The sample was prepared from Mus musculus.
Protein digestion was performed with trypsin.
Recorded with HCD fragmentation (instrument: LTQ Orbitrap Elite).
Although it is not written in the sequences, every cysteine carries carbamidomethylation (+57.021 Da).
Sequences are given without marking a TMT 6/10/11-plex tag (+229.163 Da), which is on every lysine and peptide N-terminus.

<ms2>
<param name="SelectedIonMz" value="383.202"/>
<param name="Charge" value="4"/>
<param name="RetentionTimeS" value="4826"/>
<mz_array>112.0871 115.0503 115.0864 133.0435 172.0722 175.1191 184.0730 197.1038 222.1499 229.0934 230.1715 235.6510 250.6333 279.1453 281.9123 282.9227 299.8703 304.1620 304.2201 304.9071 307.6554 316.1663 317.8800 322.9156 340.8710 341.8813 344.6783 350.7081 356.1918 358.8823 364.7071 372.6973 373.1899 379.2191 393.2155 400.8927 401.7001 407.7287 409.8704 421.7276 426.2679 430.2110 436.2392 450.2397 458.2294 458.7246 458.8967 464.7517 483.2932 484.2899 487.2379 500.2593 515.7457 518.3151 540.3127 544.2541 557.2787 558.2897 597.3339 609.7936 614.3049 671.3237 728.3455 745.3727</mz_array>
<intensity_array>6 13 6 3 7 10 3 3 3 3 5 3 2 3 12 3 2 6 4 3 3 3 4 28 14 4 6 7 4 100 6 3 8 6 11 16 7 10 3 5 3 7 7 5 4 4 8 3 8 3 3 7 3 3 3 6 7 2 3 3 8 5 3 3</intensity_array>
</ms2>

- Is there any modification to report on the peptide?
  Nope.

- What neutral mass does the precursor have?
  1528.779 Da, where the mass equals 4 times (m/z − 1.00728).

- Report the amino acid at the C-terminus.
  That is arginine (R).

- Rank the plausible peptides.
  GRGGGGGGGGGGGRER
Match confidence: very strong, 99%

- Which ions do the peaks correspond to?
  y1 +R: 175.1191
y2 +E: 304.1620
y6++: 316.1663
y7++ +G: 344.6783
y8 +G: 745.3727
y8++: 373.1899
y9++ +G: 401.7001
y10++ +G: 430.2110
y11++ +G: 458.7246
y12++ +G: 487.2379
y13++ +G: 515.7457
y14++ +G: 544.2541
b2++ +GR: 222.1499
b7++: 364.7071
b8++ +G: 393.2155
b9++ +G: 421.7276
b10++ +G: 450.2397
y4-NH3: 500.2593
y4-NH3++: 250.6333
y5-NH3: 557.2787
y5-NH3++: 279.1453
y6-NH3: 614.3049
y6-NH3++: 307.6554
y7-NH3: 671.3237
y8-NH3: 728.3455
b2-NH3: 426.2679
b3-NH3: 483.2932
b4-NH3: 540.3127
b5-NH3: 597.3339
b7-NH3++: 356.1918
int GGG: 172.0722
int GGGG: 229.0934
imm R-NH3: 112.0871
intact tag: 230.1715

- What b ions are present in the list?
  b2, b7, b8, b9 and b10.